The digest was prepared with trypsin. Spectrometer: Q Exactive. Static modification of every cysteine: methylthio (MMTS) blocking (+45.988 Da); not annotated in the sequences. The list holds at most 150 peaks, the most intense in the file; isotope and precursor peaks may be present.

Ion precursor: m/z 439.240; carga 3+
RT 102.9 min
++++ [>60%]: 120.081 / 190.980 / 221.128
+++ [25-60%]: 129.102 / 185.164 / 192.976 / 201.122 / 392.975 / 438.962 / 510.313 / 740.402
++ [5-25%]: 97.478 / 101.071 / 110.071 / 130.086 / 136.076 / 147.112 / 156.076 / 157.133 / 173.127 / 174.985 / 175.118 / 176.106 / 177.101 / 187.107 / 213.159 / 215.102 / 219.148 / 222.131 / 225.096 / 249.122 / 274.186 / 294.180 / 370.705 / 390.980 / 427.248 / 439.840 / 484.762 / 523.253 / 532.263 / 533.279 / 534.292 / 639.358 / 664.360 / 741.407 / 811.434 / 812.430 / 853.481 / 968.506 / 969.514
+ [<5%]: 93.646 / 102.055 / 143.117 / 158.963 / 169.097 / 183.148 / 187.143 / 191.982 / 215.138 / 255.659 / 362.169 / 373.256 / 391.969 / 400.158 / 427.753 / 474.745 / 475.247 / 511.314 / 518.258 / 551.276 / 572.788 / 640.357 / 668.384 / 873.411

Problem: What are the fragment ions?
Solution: 221.128 = a2 | 120.081 = F immonium | 740.402 = y6 | 510.313 = y4 | 110.071 = H immonium | 968.506 = y8 | 639.358 = y5 | 175.118 = y1 | 249.122 = b2 | 222.131 = a2 iso1 | 853.481 = y7 | 969.514 = y8 iso1 | 741.407 = y6 iso1 | 484.762 = y8 2+ | 534.292 = y9 2+ | 370.705 = y6 2+ | 187.107 = VD-CO internal | 215.102 = VD internal | 427.248 = y7 2+ | 274.186 = y2 | 373.256 = y3 | 511.314 = y4 iso1 | 255.659 = y4 2+ | 640.357 = y5 iso1 | 362.169 = FVD internal | 427.753 = y7 2+ iso1 | 187.143 = LT-CO internal | 102.055 = E immonium | 215.138 = LT internal

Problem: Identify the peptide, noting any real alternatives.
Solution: TFVDLTEHVVR
How sure: 0.99

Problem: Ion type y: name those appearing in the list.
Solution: y1, y2, y3, y4, y5, y6, y7, y8 and y9.

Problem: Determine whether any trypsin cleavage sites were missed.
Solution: Zero.

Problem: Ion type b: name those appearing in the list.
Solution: b2.

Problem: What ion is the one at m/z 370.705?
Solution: The peak at m/z 370.705 is y6 2+: the last 6 residues (TEHVVR), charge 2+.